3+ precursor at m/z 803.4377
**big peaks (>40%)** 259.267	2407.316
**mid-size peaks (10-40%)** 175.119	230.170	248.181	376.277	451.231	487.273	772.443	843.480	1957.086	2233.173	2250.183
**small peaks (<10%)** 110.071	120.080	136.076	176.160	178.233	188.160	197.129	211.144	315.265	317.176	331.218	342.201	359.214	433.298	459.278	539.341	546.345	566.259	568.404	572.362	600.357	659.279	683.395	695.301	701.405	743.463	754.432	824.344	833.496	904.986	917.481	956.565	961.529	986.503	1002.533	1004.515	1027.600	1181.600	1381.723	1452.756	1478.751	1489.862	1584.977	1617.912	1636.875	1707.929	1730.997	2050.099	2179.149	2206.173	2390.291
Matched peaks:
175.119: y1 +R
451.231: y3 +FE
566.259: y4 +D
695.301: y5 +E
824.344: y6 +E
1181.600: y7 +K[+229.1629]
1381.723: y9 +SL
1452.756: y10 +A
1636.875: y12 +AI
1707.929: y13 +A
904.986: y14^2 +T
961.529: y15^2 +L
2050.099: y16 +Q
359.214: b1 +[+229.1629]-E
487.273: b2 +Q
600.357: b3 +L
701.405: b4 +T
772.443: b5 +A
843.480: b6 +A
956.565: b7 +I
1027.600: b8 +A
1584.977: b11 +SLK[+229.1629]
683.395: b4-H2O
754.432: b5-H2O
331.218: a1
459.278: a2
572.362: a3
120.080: immonium F
230.170: cleaved tag
Putative peptide: [+229.1629]-EQLTAAIASLK[+229.1629]EEDFER, probability 0.99
Modifications: a TMT 6/10/11-plex tag on the N-terminus and a TMT 6/10/11-plex tag on K11
Calculated monoisotopic mass: 2407.3000 Da
Matched intensity: 38%
Taxon: Bacillus subtilis
Stretches of unproven order: S9-L10, F15-E16

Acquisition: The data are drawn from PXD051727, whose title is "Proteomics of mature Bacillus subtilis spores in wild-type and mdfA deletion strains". The specimen is from Bacillus subtilis PY79. The sample: strain: PY79; material: mature spores; extract: high pH reversed-phase peptide fraction; fraction: 5. The protease here was trypsin. The data come from Orbitrap Fusion.